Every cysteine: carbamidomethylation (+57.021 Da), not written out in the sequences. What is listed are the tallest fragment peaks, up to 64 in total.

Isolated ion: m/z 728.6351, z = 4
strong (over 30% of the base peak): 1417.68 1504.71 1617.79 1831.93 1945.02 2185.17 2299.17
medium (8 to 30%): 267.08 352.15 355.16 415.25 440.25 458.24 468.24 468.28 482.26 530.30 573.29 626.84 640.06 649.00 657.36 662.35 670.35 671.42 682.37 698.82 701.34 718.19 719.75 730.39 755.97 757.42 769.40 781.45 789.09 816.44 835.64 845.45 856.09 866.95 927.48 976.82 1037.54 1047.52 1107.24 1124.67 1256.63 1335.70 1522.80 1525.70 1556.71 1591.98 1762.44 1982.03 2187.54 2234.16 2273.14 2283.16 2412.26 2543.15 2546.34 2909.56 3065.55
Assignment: GELSIIPQEITLLSPCLHM[Oxidation]LPHLHF - favoured
Measured neutral mass: 2910.511 Da
Identified fragments: 355.16 int PQE, 468.24 int IPQE, 482.26 b5-H2O, 649.00 y16^3, 1037.54 y17^2, 1047.52 y8, 1256.63 y10-CH4SO, 1417.68 y11, 1504.71 y12, 1617.79 y13, 1831.93 y15, 1945.02 y16, 2299.17 y19, 2412.26 y20

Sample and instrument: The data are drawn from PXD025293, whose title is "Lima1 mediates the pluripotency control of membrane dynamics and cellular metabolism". The sample originates from Mus musculus. Sample conditions: treatment: proximity-dependent biotinylation of Lima1 interactors; extract: anti-biotin antibody enrichment of biotinylated peptides. Peptides were produced with trypsin as the protease. Analysis was carried out on timsTOF Pro. Fragment m/z values are singly charged equivalents where a charge could be assigned, and as recorded otherwise.